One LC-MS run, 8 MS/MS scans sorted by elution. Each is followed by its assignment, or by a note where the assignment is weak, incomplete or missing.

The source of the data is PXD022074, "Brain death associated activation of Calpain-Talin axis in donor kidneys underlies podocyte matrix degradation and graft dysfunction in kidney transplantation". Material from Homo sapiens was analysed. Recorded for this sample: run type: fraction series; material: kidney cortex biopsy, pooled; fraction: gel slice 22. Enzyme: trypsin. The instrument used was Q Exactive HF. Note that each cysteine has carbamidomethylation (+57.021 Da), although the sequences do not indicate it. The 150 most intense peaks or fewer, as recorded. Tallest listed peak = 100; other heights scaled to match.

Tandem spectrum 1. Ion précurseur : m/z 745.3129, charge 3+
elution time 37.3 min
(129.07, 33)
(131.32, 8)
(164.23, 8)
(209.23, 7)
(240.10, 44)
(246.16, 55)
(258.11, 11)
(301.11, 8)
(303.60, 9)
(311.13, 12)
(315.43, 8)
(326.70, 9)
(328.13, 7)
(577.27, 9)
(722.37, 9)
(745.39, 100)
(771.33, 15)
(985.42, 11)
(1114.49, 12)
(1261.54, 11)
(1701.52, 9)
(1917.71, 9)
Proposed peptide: EQAGGDATENFEDVGHS[+27.9949]TDAR
Confidence: 30%
Also possible: EQAGGDATENFEDVGHST[+27.9949]DAR, 5%
The fragments leave the site open.
Matched peaks (best match): 246.16 y2; 577.27 y5; 771.33 y7; 985.42 y9; 1114.49 y10; 1261.54 y11; 258.11 b2; 240.10 b2-H2O; 311.13 b3-H2O; 129.07 internal-AG; 301.11 internal-AGGD

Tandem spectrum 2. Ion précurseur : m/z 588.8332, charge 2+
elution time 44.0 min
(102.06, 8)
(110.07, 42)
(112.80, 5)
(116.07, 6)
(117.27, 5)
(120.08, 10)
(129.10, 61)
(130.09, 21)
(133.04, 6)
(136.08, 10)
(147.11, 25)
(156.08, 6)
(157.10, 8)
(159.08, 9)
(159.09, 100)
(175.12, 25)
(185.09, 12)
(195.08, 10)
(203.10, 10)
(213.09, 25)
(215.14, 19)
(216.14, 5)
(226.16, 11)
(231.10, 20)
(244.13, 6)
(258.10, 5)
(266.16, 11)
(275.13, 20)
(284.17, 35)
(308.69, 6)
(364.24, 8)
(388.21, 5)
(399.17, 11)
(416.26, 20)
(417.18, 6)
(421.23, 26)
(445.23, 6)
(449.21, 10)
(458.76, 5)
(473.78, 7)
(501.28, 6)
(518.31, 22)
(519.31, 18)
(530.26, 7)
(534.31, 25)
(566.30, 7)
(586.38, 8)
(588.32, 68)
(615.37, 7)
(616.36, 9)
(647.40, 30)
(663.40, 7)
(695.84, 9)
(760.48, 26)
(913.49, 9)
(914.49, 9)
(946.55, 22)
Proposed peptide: [+42.0106]-STWLILHHK
Confidence: 85%
Matched peaks: 147.11 y1; 284.17 y2; 421.23 y3; 534.31 y4; 647.40 y5; 760.48 y6; 946.55 y7; 473.78 y7++; 231.10 b2; 417.18 b3; 530.26 b4; 129.10 y1-H2O; 130.09 y1-NH3; 266.16 y2-H2O; 213.09 b2-H2O; 399.17 b3-H2O; 102.06 a1; 203.10 a2; 275.13 internal-HH; 364.24 internal-ILH; 388.21 internal-LHH; 110.07 imm. H; 159.09 imm. W

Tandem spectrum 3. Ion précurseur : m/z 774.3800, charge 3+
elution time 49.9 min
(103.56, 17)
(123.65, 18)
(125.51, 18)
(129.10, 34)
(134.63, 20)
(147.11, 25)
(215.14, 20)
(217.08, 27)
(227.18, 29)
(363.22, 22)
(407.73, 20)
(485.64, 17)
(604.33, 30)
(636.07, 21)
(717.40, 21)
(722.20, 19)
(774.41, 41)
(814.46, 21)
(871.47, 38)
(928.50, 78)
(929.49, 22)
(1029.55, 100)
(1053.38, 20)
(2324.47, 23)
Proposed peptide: TDSECKEISEITGGPINETLK
Confidence: 90%
Matched peaks: 147.11 y1; 604.33 y5; 717.40 y6; 814.46 y7; 407.73 y7++; 871.47 y8; 928.50 y9; 1029.55 y10; 217.08 b2; 129.10 y1-H2O

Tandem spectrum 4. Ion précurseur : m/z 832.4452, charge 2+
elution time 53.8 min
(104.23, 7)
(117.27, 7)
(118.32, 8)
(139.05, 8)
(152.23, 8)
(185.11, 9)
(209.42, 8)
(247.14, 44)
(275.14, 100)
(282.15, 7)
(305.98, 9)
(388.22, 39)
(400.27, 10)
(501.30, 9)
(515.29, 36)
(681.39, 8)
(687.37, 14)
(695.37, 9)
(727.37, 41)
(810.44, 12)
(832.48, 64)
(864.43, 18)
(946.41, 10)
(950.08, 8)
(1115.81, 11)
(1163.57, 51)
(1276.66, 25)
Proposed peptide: [+26.0157]-TFIIGELHPDDRPK
Confidence: 85%
Matched peaks: 400.27 y3; 515.29 y4; 727.37 y6; 864.43 y7; 1163.57 y10; 1276.66 y11; 695.37 y12++; 275.14 b2; 388.22 b3; 501.30 b4; 687.37 b6; 247.14 a2

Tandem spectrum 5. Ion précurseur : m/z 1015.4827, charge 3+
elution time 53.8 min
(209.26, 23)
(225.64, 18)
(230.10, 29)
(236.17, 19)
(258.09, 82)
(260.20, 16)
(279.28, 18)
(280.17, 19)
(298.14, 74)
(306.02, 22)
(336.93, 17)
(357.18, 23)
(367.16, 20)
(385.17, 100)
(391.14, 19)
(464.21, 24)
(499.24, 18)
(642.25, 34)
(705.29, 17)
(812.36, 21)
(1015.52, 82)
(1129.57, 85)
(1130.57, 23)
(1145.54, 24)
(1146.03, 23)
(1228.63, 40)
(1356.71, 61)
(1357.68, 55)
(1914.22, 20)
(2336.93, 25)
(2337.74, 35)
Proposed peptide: [+26.0157]-VGDSPCLGAGGYADNDIGAVSTTGHGESILK
Confidence: 40%
Matched peaks: 260.20 y2; 1129.57 y11; 1228.63 y12; 1356.71 y14; 1145.54 y24++; 298.14 b3; 385.17 b4; 642.25 b6; 812.36 b8; 367.16 b4-H2O; 464.21 b5-H2O; 357.18 a4; 230.10 internal-PC-CO; 258.09 internal-PC; 1130.57 y11 M+1; 1146.03 y24++ M+1

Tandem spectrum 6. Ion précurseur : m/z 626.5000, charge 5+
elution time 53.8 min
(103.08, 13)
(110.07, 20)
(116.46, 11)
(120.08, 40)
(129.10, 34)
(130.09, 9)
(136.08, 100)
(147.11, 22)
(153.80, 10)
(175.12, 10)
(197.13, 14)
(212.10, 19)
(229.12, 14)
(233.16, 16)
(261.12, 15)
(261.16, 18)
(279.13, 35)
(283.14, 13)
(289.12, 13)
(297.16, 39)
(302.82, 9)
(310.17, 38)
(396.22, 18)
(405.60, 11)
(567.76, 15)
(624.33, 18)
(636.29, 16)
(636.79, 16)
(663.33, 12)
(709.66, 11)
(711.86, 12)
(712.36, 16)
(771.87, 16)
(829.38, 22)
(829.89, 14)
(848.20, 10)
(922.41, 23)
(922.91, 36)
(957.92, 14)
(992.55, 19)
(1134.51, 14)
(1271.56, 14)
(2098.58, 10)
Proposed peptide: LDPAQVYASGPNAWDTAVHDASEEYKHR with an M+1 precursor
Confidence: 85%
Matched peaks: 175.12 y1; 1134.51 y9; 567.76 y9++; 1271.56 y10; 636.29 y10++; 771.87 y13++; 829.38 y14++; 922.41 y15++; 957.92 y16++; 229.12 b2; 624.33 b6; 283.14 internal-PNA; 297.16 internal-PAQ; 396.22 internal-PAQV; 110.07 imm. H; 136.08 imm. Y; 636.79 y10++ M+1; 922.91 y15++ M+1

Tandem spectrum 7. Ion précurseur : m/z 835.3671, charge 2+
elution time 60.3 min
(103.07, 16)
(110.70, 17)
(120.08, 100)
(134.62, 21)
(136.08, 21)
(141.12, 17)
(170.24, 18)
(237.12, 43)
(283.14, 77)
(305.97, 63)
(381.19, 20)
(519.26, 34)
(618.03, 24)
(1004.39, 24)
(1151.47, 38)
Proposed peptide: AGEDPHSFYFPGQFA
Confidence: 60%
Matched peaks: 237.12 y2; 519.26 y5; 1004.39 b9; 1151.47 b10; 283.14 internal-PGQ; 120.08 imm. F; 136.08 imm. Y

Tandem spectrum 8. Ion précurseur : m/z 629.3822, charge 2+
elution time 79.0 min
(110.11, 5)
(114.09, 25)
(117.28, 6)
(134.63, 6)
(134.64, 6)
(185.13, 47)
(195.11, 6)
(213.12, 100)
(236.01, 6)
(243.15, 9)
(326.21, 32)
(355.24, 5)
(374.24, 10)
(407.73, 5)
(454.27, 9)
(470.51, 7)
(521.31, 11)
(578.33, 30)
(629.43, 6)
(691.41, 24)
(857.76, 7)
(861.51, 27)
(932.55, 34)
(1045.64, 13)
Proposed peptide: [+42.0106]-VALAGLLGFGLGK
Confidence: 85%
Matched peaks: 374.24 y4; 521.31 y5; 578.33 y6; 691.41 y7; 861.51 y9; 932.55 y10; 1045.64 y11; 213.12 b2; 326.21 b3; 454.27 b5; 195.11 b2-H2O; 114.09 a1; 185.13 a2